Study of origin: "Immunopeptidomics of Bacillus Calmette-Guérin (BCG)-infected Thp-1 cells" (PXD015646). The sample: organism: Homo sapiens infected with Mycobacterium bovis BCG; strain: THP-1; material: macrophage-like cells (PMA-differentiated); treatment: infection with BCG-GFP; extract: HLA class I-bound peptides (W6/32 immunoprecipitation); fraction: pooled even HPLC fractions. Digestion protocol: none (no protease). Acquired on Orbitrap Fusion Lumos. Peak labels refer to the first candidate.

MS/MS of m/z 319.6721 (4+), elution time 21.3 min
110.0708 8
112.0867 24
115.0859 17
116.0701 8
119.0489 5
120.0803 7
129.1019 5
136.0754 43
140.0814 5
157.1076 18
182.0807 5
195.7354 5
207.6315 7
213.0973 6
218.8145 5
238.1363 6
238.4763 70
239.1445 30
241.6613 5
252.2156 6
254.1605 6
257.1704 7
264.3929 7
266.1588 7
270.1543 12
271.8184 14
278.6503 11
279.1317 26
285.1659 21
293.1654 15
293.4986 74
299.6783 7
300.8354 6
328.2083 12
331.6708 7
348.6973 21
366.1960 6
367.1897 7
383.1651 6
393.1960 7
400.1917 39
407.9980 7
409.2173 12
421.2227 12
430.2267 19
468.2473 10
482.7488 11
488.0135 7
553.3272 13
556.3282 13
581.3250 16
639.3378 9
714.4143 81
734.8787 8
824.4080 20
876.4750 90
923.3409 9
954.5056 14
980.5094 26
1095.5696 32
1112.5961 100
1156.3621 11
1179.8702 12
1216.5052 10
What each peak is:
m/z 112.0867: imm(R-NH3)
m/z 136.0754: imm(Y)
m/z 182.0807: y1
m/z 238.1363: b5+++
m/z 257.1704: a2
m/z 278.6503: b4++
m/z 279.1317: y2
m/z 285.1659: b2
m/z 383.1651: b3-NH3
m/z 400.1917: b3
m/z 421.2227: b6++
m/z 430.2267: y6-NH3++
m/z 824.4080: b6-NH3
m/z 876.4750: y6
m/z 980.5094: b7-NH3
Rank 1: RQDRRERPY (99%)
Elemental formula: C52H86N22O16
Calculated mass: 1274.6592 Da
From protein: RNA-binding protein FUS (FUS, P35637)
Location: 518-526
Order taken from the database: R1-Q2